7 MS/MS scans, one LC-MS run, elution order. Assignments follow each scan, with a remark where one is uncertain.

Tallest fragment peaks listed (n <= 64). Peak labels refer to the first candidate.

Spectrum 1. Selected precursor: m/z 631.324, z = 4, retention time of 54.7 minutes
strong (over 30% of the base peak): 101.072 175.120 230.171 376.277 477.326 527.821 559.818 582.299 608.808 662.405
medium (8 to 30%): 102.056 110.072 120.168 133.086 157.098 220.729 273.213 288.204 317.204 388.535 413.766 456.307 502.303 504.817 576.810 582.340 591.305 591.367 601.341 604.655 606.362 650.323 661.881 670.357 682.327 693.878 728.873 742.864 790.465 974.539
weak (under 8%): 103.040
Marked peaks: 376.277 [y(1)+ +K[TMT6plex]], 477.326 [y(2)+ +T], 591.367 [y(3)+ +N], 662.405 [y(4)+ +A], 790.465 [y(5)+ +Q], 608.808 [b(6)++], 682.327 [b(7)++ +M[Oxidation]], 502.303 [b(5)-H3PO4++], 559.818 [b(6)-H3PO4++], 101.072 [imm. Q], 230.171 [whole tag]
Leading candidate: [TMT6plex]-K[TMT6plex]SM[Oxidation]S[Phospho]LDM[Oxidation]GQPSQANTK[TMT6plex]
How sure: moderate, 65%
Also possible: [TMT6plex]-K[TMT6plex]S[Phospho]M[Oxidation]SLDM[Oxidation]GQPSQANTK[TMT6plex] (very weak, 30%)
Protein's organism: Mus musculus
Neutral mass: 2521.267 Da

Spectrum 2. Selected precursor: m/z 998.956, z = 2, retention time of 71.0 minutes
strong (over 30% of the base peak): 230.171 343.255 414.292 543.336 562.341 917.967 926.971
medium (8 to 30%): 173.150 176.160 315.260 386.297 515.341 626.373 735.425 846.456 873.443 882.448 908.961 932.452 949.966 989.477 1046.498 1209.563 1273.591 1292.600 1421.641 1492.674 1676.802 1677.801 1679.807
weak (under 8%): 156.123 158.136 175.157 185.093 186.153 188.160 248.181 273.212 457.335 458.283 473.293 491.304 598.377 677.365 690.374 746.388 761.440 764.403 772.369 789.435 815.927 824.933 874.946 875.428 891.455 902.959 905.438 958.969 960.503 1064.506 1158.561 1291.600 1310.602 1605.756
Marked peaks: 562.341 [y(3)+ +K[TMT6plex]DA], 677.365 [y(4)+ +D], 343.255 [b(1)+ +[TMT6plex]-L], 414.292 [b(2)+ +A], 543.336 [b(3)+ +E], 690.374 [b(4)+ +M[Oxidation]], 746.388 [y(5)-H3PO4+], 875.428 [y(6)-H3PO4+], 932.452 [y(7)-H3PO4+], 989.477 [y(8)-H3PO4+], 1046.498 [y(9)-H3PO4+], 1209.563 [y(10)-H3PO4+], 626.373 [b(4)-CH4SO+], 789.435 [b(5)-CH4SO+], 846.456 [b(6)-CH4SO+], 960.503 [b(8)-CH4SO+], 905.438 [b(13)-H3PO4++], 315.260 [a(1)+], 386.297 [a(2)+], 515.341 [a(3)+], 949.966 [precursor-H3PO4++], 230.171 [whole tag]
Leading candidate: [TMT6plex]-LAEM[Oxidation]YGGGES[Phospho]DK[TMT6plex]DA
How sure: very strong, 99%
Modified residues: a TMT 6/10/11-plex tag on the N-terminus, oxidation on M4, phosphorylation on S10 and a TMT 6/10/11-plex tag on K12
Molecular formula: C75[13C]8H132N17[15N]2O33PS
Calculated monoisotopic mass: 1995.8902 Da
Protein's organism: Mus musculus
Neutral mass: 1995.897 Da

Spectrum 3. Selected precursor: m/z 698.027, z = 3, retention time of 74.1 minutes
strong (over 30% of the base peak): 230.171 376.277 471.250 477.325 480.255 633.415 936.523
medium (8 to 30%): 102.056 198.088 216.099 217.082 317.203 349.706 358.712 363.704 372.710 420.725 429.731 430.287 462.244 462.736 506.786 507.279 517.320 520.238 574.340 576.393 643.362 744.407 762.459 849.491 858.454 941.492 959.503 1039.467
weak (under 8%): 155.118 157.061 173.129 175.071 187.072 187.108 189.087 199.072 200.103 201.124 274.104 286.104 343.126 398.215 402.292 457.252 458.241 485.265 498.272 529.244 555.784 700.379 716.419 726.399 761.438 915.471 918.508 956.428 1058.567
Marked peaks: 376.277 [y(1)+ +K[TMT6plex]], 477.325 [y(2)+ +T], 576.393 [y(3)+ +V], 633.415 [y(4)+ +G], 762.459 [y(5)+ +E], 849.491 [y(6)+ +S], 936.523 [y(7)+ +S], 317.203 [b(1)+ +[TMT6plex]-S], 430.287 [b(2)+ +L], 517.320 [b(3)+ +S], 574.340 [b(4)+ +G], 956.428 [b(7)+ +S[Phospho]TN], 918.508 [y(7)-H2O+], 643.362 [b(5)-H3PO4+], 744.407 [b(6)-H3PO4+], 858.454 [b(7)-H3PO4+], 959.503 [b(8)-H3PO4+], 1039.467 [b(8)-H2O+], 1058.567 [b(9)-H3PO4+], 402.292 [a(2)+], 157.061 [internal SS-H2O], 173.129 [internal LS-CO], 175.071 [internal SS], 187.072 [internal EG], 187.108 [internal VS], 189.087 [internal SE-CO], 198.088 [internal TN-H2O], 199.072 [internal SE-H2O], 201.124 [internal LS], 216.099 [internal TN], 217.082 [internal SE], 274.104 [internal SEG], 102.056 [imm. E], 230.171 [whole tag]
Leading candidate: [TMT6plex]-SLSGS[Phospho]TNTVSSEGVTK[TMT6plex]
How sure: strong, 85%
Also possible: [TMT6plex]-SLSGST[Phospho]NTVSSEGVTK[TMT6plex] (very weak, 10%)
Modified residues: a TMT 6/10/11-plex tag on the N-terminus, phosphorylation on S5 and a TMT 6/10/11-plex tag on K16
Molecular formula: C78[13C]8H149N20[15N]2O35P
Calculated monoisotopic mass: 2091.0502 Da
Protein's organism: Mus musculus
Neutral mass: 2091.059 Da

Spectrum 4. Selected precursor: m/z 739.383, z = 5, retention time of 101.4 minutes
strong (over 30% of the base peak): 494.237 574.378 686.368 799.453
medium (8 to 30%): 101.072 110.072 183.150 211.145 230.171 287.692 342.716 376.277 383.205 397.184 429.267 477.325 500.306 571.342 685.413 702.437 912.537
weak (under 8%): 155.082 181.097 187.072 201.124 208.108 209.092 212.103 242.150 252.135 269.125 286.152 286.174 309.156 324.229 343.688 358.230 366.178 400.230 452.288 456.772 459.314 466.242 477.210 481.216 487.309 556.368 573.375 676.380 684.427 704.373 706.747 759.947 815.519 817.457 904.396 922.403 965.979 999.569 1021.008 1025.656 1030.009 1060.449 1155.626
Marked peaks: 376.277 [y(1)+ +K[TMT6plex]], 477.325 [y(2)+ +T], 574.378 [y(3)+ +P], 287.692 [y(3)++], 702.437 [y(4)+ +Q], 815.519 [y(5)+ +L], 1025.656 [y(7)+ +PL], 759.947 [y(13)++], 358.230 [b(2)+ +[TMT6plex]-GA], 429.267 [b(3)+ +A], 500.306 [b(4)+ +A], 571.342 [b(5)+ +A], 686.368 [b(6)+ +D], 799.453 [b(7)+ +L], 912.537 [b(8)+ +L], 999.569 [b(9)+ +S], 459.314 [y(2)-H2O+], 556.368 [y(3)-H2O+], 684.427 [y(4)-H2O+], 685.413 [y(4)-NH3+], 342.716 [y(4)-H2O++], 1155.626 [b(11)-H3PO4+], 155.082 [internal PG], 183.150 [internal PL-CO], 187.072 [internal AD], 201.124 [internal LS], 211.145 [internal PL], 212.103 [internal PGG], 242.150 [internal LQ], 252.135 [internal PPG], 269.125 [internal PGGG], 309.156 [internal PPGG], 324.229 [internal PLL], 366.178 [internal PPGGG], 397.184 [internal PGGGQ], 452.288 [internal QPLL], 494.237 [internal PPGGGQ], 101.072 [imm. Q], 110.072 [imm. H], 230.171 [whole tag]
Leading candidate: [TMT6plex]-GAAAADLLSSS[Phospho]PESQHGGTQPPGGGQPLLQPTK[TMT6plex]
How sure: weak, 60%
Also possible: [TMT6plex]-GAAAADLLSS[Phospho]SPESQHGGTQPPGGGQPLLQPTK[TMT6plex] (very weak, 15%); [TMT6plex]-GAAAADLLSSSPES[Phospho]QHGGTQPPGGGQPLLQPTK[TMT6plex] (very weak, 10%); [TMT6plex]-GAAAADLLSSSPESQHGGT[Phospho]QPPGGGQPLLQPTK[TMT6plex] (very weak, 10%)
Protein's organism: Mus musculus
Neutral mass: 3691.879 Da

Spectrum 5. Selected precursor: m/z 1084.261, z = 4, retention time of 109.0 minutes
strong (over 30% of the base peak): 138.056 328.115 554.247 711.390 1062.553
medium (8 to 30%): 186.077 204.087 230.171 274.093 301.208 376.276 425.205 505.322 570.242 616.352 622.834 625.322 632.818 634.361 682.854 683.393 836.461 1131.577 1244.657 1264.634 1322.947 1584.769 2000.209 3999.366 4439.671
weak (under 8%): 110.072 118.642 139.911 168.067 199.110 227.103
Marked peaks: 376.276 [y(1)+ +K[TMT6plex]], 505.322 [y(2)+ +E], 634.361 [y(3)+ +E], 836.461 [y(5)+ +TT], 1062.553 [y(7)+ +PE], 301.208 [b(1)+ +[TMT6plex]-A], 711.390 [b(5)+], 1264.634 [b(10)+], 616.352 [y(3)-H2O+], 1131.577 [y(8)-H3PO4+], 1244.657 [y(9)-H3PO4+], 622.834 [y(9)-H3PO4++], 683.393 [a(5)+], 199.110 [internal PT], 227.103 [internal PE], 328.115 [internal PDD], 425.205 [internal EPPT], 554.247 [internal PPTEE], 570.242 [internal PDDLE], 230.171 [whole tag]
Leading candidate: [TMT6plex]-APSPEPPTEEVAAETNSTPDDLEAQDALS[Phospho]PETTEEK[TMT6plex]
How sure: strong, 90%
Modified residues: a TMT 6/10/11-plex tag on the N-terminus, phosphorylation on S29 and a TMT 6/10/11-plex tag on K36
Molecular formula: C174[13C]8H288N41[15N]2O76P
Calculated monoisotopic mass: 4332.9940 Da
Protein's organism: Mus musculus
Neutral mass: 4333.015 Da

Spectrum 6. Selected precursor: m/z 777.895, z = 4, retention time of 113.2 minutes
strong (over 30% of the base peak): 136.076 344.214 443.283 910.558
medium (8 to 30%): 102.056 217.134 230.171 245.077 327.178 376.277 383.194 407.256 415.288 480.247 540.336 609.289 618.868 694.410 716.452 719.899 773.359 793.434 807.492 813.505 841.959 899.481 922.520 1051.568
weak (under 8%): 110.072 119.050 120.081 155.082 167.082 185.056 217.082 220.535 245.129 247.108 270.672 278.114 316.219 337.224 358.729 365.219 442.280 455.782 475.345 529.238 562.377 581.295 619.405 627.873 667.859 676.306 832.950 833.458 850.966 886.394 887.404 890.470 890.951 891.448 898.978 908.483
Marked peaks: 376.277 [y(1)+ +K[TMT6plex]], 475.345 [y(2)+ +V], 562.377 [y(3)+ +S], 619.405 [y(4)+ +G], 716.452 [y(5)+ +P], 358.729 [y(5)++], 813.505 [y(6)+ +P], 407.256 [y(6)++], 910.558 [y(7)+ +P], 455.782 [y(7)++], 667.859 [y(10)++ +SRT[Phospho]], 890.951 [y(14)++], 344.214 [b(1)+ +[TMT6plex]-N], 443.283 [b(2)+ +V], 540.336 [b(3)+ +P], 694.410 [b(5)+ +PG], 807.492 [b(6)+ +L], 922.520 [b(7)+ +D], 1051.568 [b(8)+ +E], 618.868 [y(10)-H3PO4++], 719.899 [y(12)-H3PO4++], 793.434 [y(13)-H3PO4++], 841.959 [y(14)-H3PO4++], 898.978 [y(15)-H3PO4++], 316.219 [a(1)+], 415.288 [a(2)+], 155.082 [internal PG], 217.082 [internal DE-CO], 217.134 [internal PF-CO], 245.077 [internal DE], 245.129 [internal PF], 278.114 [internal YN], 365.219 [internal PPGL], 383.194 [internal PGLD], 480.247 [internal PPGLD], 609.289 [internal PPGLDE], 102.056 [imm. E], 120.081 [imm. F], 136.076 [imm. Y], 230.171 [whole tag], 891.448 [y(14)++ isotope]
Leading candidate: [TMT6plex]-NVPPGLDEYNPFSDSRT[Phospho]PPPGSVK[TMT6plex]
How sure: moderate, 70%
Also possible: [TMT6plex]-NVPPGLDEYNPFSDS[Phospho]RTPPPGSVK[TMT6plex] (very weak, 20%); [TMT6plex]-NVPPGLDEYNPFS[Phospho]DSRTPPPGSVK[TMT6plex] (very weak, 5%)
Protein's organism: Mus musculus
Neutral mass: 3107.551 Da

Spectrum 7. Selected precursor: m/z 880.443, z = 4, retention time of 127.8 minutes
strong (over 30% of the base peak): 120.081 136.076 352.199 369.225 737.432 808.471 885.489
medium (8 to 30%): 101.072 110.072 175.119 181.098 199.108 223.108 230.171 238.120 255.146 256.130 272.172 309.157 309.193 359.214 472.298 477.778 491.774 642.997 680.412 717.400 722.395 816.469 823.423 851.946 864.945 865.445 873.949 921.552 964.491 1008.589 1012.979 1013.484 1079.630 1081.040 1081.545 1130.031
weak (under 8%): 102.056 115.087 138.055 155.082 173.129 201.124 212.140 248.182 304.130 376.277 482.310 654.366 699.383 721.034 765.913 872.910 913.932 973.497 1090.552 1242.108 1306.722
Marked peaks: 175.119 [y(1)+ +R], 272.172 [y(2)+ +P], 369.225 [y(3)+ +P], 482.310 [y(4)+ +I], 680.412 [y(6)+ +PT], 737.432 [y(7)+ +G], 808.471 [y(8)+ +A], 921.552 [y(9)+ +L], 1008.589 [y(10)+ +S], 1079.630 [y(11)+ +A], 359.214 [b(1)+ +[TMT6plex]-E], 472.298 [b(2)+ +L], 717.400 [b(5)+ +SSA], 816.469 [b(6)+ +V], 255.146 [y(2)-NH3+], 352.199 [y(3)-NH3+], 699.383 [b(5)-H2O+], 885.489 [b(7)-H3PO4+], 1306.722 [b(11)-H3PO4+], 722.395 [b(12)-H3PO4++], 765.913 [b(13)-H3PO4++], 823.423 [b(14)-H3PO4++], 873.949 [b(15)-H3PO4++], 913.932 [b(15)-H2O++], 1012.979 [b(17)-H2O++], 1013.484 [b(17)-NH3++], 1130.031 [b(19)-H2O++], 155.082 [internal GP], 173.129 [internal LS-CO], 181.098 [internal TP-H2O], 199.108 [internal TP], 201.124 [internal LS], 238.120 [internal GPT-H2O], 256.130 [internal GPT], 309.157 [internal PPN], 102.056 [imm. E], 110.072 [imm. H], 120.081 [imm. F], 136.076 [imm. Y], 230.171 [whole tag]
Leading candidate: [TMT6plex]-ELSSAVS[Phospho]PPNLHSDTPTFSYASLAGPTIPPR
How sure: very strong, 99%
Modified residues: a TMT 6/10/11-plex tag on the N-terminus and phosphorylation on S7
Molecular formula: C151[13C]4H242N38[15N]O52P
Calculated monoisotopic mass: 3517.7333 Da
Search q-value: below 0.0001
Protein's organism: Mus musculus
Neutral mass: 3517.743 Da

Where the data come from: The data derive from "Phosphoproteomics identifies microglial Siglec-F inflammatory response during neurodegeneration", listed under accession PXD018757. Sample source (organism): Mus musculus. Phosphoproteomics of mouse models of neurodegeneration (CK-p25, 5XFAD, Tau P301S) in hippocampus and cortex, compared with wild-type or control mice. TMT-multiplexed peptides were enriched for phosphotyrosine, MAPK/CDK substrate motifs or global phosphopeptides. Conditions of this sample: method: TMT labelled, phosphopeptide enrichment, LC-MS/MS. The protease used was trypsin. Fragmentation type: HCD.